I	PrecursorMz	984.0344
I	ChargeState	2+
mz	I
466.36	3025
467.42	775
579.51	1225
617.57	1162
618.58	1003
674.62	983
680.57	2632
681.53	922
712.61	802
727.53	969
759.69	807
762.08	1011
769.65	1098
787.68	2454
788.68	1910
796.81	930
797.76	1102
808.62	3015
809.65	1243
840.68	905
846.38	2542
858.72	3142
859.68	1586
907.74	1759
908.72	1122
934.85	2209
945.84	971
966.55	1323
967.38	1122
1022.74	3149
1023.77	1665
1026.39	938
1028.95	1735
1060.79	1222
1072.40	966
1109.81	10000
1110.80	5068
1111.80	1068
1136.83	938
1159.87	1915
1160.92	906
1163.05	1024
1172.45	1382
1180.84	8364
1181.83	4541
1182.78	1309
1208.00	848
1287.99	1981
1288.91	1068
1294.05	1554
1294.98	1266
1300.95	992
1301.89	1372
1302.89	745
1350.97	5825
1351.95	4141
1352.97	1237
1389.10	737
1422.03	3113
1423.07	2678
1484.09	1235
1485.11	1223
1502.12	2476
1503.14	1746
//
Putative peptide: LYVGLAGLASDVQTLYQR
Confidence: 0.99
Monoisotopic mass: 1966.0524 Da
From protein: Proteasome subunit beta (SELMODRAFT_266913, D8R370)
Protein positions: 49-66
Organism: Selaginella moellendorffii
Measured neutral mass: 1966.054 Da
Stretches of unproven order: L1-Y2, G4-L5, Y16-R18
Matched peaks:
466.36	y3
467.42	y3 isotope
579.51	y4
617.57	b6
674.62	b7
680.57	y5
681.53	y5 isotope
759.69	a8
769.65	b8-H2O
787.68	b8
796.81	y15 2+
808.62	y6
809.65	y6 isotope
840.68	b9-H2O
846.38	y16 2+
858.72	b9
859.68	b9 isotope
907.74	y7
908.72	y7 isotope
945.84	b10
1022.74	y8
1023.77	y8 isotope
1060.79	b11
1109.81	y9
1110.80	y9 isotope
1159.87	b12
1160.92	b12 isotope
1180.84	y10
1181.83	y10 isotope
1287.99	b13
1288.91	b13 isotope
1350.97	y12
1351.95	y12 isotope
1389.10	b14
1422.03	y13
1423.07	y13 isotope
1484.09	b15-H2O
1485.11	b15-H2O isotope
1502.12	b15
1503.14	b15 isotope

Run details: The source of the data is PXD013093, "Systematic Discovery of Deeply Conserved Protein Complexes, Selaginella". Organism(s): Selaginella moellendorffii. Experimental condition: run type: fraction series; material: green tissue; extract: native protein extract, size exclusion chromatography; fraction: SEC fraction 12. Protein cleavage by trypsin. Spectrometer: Orbitrap Fusion Lumos. Low-resolution MS/MS; allow 0.5 m/z on fragment masses.